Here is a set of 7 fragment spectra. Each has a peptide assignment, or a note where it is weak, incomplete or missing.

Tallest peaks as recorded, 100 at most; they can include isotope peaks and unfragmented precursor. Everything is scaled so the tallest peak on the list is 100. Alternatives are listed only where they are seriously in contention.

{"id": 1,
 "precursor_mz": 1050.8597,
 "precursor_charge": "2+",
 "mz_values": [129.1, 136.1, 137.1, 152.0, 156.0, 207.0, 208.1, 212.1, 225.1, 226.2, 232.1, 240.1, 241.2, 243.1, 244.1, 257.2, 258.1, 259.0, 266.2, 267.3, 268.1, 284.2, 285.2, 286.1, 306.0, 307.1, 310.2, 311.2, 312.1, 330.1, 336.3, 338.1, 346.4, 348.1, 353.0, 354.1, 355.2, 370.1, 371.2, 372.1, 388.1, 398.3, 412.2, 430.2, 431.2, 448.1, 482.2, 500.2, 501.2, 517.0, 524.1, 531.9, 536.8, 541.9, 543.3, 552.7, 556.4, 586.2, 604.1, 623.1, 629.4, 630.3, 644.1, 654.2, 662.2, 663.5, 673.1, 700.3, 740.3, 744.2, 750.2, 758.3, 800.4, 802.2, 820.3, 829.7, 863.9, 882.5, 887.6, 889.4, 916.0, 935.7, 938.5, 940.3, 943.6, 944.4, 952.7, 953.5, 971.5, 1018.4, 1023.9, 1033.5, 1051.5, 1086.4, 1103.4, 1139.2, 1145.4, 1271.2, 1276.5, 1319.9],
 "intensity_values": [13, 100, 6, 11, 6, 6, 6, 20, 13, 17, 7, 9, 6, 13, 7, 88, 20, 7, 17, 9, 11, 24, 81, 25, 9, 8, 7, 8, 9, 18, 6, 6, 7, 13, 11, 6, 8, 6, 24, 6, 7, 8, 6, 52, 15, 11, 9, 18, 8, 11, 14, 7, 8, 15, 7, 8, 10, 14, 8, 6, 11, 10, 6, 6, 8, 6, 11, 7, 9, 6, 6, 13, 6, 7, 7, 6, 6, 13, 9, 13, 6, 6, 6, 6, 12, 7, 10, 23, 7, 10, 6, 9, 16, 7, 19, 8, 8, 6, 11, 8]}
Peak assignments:
284.2,y2
371.2,y3
500.2,y4
629.4,y5
758.3,y6
1103.4,y9
700.3,y11^2
285.2,b2
448.1,b3
129.1,y1-18
266.2,y2-18
482.2,y4-18
740.3,y6-18
1086.4,y9-17
430.2,b3-18
604.1,b5-98
257.2,a2
136.1,Imm-Y
372.1,y3 M+1
431.2,b3-18 M+1
501.2,y4 M+1
Candidate peptides: {"HFYS(+79.97)SS(+79.97)ESEEEEESHK": 0.45, "HFYSS(+79.97)S(+79.97)ESEEEEESHK": 0.20, "HFYS(+79.97)S(+79.97)SESEEEEESHK": 0.20, "HFYS(+79.97)SSES(+79.97)EEEEESHK": 0.05}
Precursor neutral mass: 2099.705 Da

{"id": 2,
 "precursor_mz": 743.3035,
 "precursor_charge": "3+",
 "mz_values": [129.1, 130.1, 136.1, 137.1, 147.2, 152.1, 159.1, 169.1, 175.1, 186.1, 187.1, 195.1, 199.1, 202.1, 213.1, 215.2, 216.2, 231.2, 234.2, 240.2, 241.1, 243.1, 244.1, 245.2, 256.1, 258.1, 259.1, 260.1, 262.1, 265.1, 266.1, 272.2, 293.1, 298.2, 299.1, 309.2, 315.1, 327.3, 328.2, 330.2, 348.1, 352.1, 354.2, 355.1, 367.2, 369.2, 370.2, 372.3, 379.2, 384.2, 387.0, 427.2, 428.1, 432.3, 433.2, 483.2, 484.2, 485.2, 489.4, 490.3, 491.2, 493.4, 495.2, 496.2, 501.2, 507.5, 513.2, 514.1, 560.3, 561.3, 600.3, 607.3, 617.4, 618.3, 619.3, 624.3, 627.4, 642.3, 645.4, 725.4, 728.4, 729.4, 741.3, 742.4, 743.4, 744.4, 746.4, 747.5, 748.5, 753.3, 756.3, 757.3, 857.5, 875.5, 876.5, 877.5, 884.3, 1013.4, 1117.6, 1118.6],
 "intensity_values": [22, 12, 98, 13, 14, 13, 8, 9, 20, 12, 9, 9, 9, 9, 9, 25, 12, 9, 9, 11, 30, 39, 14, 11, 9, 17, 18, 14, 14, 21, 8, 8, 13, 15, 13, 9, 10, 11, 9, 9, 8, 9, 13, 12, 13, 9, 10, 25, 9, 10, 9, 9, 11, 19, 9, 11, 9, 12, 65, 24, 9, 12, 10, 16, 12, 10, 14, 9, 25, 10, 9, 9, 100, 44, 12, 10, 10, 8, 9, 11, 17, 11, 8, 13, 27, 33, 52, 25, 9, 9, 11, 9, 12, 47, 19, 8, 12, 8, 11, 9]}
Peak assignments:
175.1,y1
262.1,y2
432.3,y4
489.4,y5
560.3,y6
617.4,y7
746.4,y8
875.5,y9
1117.6,y12
243.1,b2
372.3,b3
501.2,b4
600.3,y7-17
728.4,y8-18
354.2,b3-18
756.3,b7-98
884.3,b8-98
1013.4,b9-98
215.2,a2
490.3,y5 M+1
561.3,y6 M+1
618.3,y7 M+1
747.5,y8 M+1
876.5,y9 M+1
1118.6,y12 M+1
Candidate peptides: {"IEEEGS(+79.97)EQEGGQEEGAGGLSR": 0.99}
Mods: phosphorylation on S6 | Elemental formula: C84H135N26O43P | Error: -1.2 ppm | Precursor neutral mass: 2226.889 Da | Residues whose order the peaks leave open: I1-E2, G5-E9, G10-Q12, G18-L19

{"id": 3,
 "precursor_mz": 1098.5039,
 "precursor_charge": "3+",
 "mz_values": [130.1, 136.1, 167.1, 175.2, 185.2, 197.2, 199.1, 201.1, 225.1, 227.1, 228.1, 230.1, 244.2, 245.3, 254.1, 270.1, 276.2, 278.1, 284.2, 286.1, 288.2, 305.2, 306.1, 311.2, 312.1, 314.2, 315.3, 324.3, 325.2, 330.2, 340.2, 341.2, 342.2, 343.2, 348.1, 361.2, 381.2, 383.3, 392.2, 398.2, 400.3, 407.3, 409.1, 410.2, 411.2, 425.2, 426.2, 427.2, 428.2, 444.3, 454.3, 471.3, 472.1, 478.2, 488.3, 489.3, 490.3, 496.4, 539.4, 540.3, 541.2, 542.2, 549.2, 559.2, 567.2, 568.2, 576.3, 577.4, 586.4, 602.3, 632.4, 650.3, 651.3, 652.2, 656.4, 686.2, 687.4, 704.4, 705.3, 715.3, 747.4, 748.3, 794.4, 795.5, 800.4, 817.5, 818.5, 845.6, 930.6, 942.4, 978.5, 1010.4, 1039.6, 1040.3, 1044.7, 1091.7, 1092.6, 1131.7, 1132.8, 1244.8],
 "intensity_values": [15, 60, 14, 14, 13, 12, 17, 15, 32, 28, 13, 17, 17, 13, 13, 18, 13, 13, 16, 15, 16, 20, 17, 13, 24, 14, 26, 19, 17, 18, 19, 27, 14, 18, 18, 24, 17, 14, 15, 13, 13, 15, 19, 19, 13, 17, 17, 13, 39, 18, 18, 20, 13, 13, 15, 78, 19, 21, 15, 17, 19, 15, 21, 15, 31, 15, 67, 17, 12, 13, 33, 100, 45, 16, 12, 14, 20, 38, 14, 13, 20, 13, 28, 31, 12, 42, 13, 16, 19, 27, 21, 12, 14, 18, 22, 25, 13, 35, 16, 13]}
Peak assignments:
305.2,y3
392.2,y4
489.3,y5
576.3,y6
704.4,y7
817.5,y8
930.6,y9
1131.7,y11
1244.8,y12
225.1,b2
324.3,b3
425.2,b4
567.2,b6
284.2,b6^2
942.4,b9
1039.6,b10
130.1,y1-17
201.1,y2-17
288.2,y3-17
407.3,b4-18
650.3,b7-98
747.4,b8-98
197.2,a2
471.3,y5-18 or b10-98^2
1044.7,y10 or y21^2
490.3,y5 M+1
568.2,b6 M+1
577.4,y6 M+1
651.3,b7-98 M+1
705.3,y7 M+1
818.5,y8 M+1
1132.8,y11 M+1
Candidate peptides: {"HSVTAAT(+79.97)PPPS(+79.97)PTSGESGDLLSNLLQSPSSAK": 0.45, "HSVTAATPPPS(+79.97)PTS(+79.97)GESGDLLSNLLQSPSSAK": 0.20, "HSVTAATPPPS(+79.97)PT(+79.97)SGESGDLLSNLLQSPSSAK": 0.15, "HSVTAAT(+79.97)PPPSPT(+79.97)SGESGDLLSNLLQSPSSAK": 0.05}
Precursor neutral mass: 3292.490 Da

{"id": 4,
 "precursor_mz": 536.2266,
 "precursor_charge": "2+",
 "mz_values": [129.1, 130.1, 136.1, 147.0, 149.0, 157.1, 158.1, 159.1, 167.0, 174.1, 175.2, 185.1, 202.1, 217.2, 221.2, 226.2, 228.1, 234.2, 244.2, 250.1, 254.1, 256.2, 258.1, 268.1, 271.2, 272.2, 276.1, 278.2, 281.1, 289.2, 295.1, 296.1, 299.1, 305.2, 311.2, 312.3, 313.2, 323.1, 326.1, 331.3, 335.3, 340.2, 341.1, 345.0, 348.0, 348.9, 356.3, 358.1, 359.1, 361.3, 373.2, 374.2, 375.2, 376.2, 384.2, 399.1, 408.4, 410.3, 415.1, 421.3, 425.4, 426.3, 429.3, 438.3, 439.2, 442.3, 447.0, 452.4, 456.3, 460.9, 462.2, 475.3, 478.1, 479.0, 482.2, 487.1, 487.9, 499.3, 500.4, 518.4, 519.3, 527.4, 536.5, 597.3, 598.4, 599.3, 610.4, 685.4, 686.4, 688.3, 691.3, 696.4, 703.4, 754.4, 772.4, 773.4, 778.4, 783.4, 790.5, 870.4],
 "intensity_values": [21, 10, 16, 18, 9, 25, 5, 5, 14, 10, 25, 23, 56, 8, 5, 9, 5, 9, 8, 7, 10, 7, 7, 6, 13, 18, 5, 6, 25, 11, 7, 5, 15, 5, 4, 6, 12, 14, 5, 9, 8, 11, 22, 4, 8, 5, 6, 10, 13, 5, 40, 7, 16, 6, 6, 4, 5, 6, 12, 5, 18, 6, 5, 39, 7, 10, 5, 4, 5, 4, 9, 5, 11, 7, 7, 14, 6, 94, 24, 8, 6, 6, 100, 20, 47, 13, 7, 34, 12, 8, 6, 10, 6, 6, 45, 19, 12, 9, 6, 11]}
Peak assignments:
175.2,y1
276.1,y2
373.2,y3
597.3,y5
299.1,y5^2
696.4,y6
783.4,y7
870.4,y8
202.1,b2
289.2,b3
475.3,b5
157.1,y1-18
356.3,y3-17
442.3,y4-98
499.3,y5-98
598.4,y6-98
685.4,y7-98
772.4,y8-98
185.1,b2-17
271.2,b3-18
272.2,b3-17
358.1,b4-18
359.1,b4-17
174.1,a2
374.2,y3 M+1
500.4,y5-98 M+1
599.3,y6-98 M+1
686.4,y7-98 M+1
773.4,y8-98 M+1
Candidate peptides: {"SNSSVGS(+79.97)PTR": 0.99}
Mods: phosphorylation on S7 | Elemental formula: C38H67N14O20P | Error: -0.7 ppm | Precursor neutral mass: 1070.439 Da | Residues whose order the peaks leave open: S1-N2, G6-S7

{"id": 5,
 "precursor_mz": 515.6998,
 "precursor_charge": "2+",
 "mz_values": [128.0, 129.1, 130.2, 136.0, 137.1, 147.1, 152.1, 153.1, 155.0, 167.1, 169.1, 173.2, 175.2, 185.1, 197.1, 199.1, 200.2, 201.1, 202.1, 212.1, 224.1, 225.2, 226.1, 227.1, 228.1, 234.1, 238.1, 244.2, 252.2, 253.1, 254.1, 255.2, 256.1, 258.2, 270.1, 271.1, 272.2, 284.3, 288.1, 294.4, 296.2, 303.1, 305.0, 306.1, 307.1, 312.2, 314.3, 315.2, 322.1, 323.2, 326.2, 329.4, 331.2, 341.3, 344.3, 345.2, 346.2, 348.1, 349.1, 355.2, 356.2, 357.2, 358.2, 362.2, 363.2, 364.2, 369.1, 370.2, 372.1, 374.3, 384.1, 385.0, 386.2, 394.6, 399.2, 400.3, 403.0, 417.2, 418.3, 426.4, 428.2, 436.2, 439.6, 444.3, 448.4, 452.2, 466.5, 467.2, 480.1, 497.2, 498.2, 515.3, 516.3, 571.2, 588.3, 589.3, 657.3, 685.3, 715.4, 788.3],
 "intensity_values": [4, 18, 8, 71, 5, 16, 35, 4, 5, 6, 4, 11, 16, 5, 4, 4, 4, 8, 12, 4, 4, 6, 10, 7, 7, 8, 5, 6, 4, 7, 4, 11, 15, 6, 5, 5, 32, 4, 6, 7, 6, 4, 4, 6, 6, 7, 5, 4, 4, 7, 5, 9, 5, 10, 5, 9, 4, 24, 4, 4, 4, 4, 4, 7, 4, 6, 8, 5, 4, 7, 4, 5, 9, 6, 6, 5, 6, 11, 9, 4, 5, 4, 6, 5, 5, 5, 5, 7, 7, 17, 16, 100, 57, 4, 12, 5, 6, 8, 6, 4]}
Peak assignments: no assignments
Candidate peptides: no confident match
Precursor neutral mass: 1029.385 Da

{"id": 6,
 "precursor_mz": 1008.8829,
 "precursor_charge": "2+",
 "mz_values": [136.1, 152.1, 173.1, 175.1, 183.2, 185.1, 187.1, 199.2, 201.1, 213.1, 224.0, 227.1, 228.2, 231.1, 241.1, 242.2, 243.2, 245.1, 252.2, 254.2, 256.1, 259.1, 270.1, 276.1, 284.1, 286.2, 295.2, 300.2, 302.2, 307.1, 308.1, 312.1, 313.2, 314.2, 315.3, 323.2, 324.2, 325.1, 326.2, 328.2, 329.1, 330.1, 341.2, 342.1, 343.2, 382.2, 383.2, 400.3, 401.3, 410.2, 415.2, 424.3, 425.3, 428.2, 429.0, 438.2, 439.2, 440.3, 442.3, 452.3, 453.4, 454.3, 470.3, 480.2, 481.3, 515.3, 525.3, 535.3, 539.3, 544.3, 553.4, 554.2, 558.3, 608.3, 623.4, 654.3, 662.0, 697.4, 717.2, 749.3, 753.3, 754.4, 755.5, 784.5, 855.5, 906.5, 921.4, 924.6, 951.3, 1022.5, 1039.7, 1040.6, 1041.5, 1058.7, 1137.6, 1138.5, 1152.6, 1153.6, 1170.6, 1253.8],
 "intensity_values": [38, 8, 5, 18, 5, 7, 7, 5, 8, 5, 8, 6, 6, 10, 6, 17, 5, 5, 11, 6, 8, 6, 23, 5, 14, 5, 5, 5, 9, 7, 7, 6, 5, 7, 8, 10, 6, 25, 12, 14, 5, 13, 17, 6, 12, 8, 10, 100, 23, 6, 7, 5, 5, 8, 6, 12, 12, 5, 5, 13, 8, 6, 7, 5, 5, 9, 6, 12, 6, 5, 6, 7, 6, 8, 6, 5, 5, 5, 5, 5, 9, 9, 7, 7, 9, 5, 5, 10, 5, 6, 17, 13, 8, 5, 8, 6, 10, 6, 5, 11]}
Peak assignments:
175.1,y1
400.3,y3
515.3,y4
439.2,b4
749.3,b6
286.2,y2-17
382.2,y3-18
383.2,y3-17
697.4,y6-98
855.5,y8-98
1022.5,y9-18
1170.6,y11-98
270.1,b3-98
341.2,b4-98
470.3,b5-98
227.1,a2
401.3,y3 M+1
Candidate peptides: {"SS(+79.97)LAET(+79.97)LDSTGS(+79.97)LDPQR": 0.45, "S(+79.97)SLAET(+79.97)LDSTGS(+79.97)LDPQR": 0.35}
Precursor neutral mass: 2015.751 Da

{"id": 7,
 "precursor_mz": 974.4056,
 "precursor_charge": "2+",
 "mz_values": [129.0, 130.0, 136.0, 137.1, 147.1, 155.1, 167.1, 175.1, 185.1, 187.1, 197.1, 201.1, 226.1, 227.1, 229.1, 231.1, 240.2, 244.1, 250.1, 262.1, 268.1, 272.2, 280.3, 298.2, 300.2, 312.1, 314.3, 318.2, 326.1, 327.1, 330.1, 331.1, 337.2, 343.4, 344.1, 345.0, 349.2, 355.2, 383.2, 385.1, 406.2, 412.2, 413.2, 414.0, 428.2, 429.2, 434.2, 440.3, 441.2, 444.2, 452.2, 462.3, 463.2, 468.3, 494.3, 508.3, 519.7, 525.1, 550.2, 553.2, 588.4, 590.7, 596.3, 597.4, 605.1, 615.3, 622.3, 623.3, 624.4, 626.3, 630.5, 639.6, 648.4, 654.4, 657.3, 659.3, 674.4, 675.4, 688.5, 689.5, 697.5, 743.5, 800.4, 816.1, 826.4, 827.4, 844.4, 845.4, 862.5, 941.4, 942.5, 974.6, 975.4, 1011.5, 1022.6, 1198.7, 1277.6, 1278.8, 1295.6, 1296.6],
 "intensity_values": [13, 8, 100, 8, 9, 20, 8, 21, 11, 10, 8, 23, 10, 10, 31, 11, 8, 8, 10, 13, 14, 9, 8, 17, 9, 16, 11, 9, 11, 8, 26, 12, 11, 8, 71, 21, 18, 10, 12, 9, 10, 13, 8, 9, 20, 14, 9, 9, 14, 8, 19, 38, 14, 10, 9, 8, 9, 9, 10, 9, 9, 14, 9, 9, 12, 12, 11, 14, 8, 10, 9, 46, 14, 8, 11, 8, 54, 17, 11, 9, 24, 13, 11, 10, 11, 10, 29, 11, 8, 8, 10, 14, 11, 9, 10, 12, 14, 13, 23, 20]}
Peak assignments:
175.1,y1
262.1,y2
349.2,y3
462.3,y4
674.4,y6
942.5,y8
229.1,b2
344.1,b3
657.3,y6-17
743.5,y7-98
844.4,y8-98
326.1,b3-18
201.1,a2
463.2,y4 M+1
675.4,y6 M+1
845.4,y8-98 M+1
Candidate peptides: {"IDDIPGLS(+79.97)DTS(+79.97)PDLSSR": 0.75, "IDDIPGLS(+79.97)DT(+79.97)SPDLSSR": 0.20}
Precursor neutral mass: 1946.797 Da

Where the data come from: Sample: Mus musculus. Instrument: Orbitrap Fusion Lumos. Expect fragment mass errors of up to 0.5 m/z.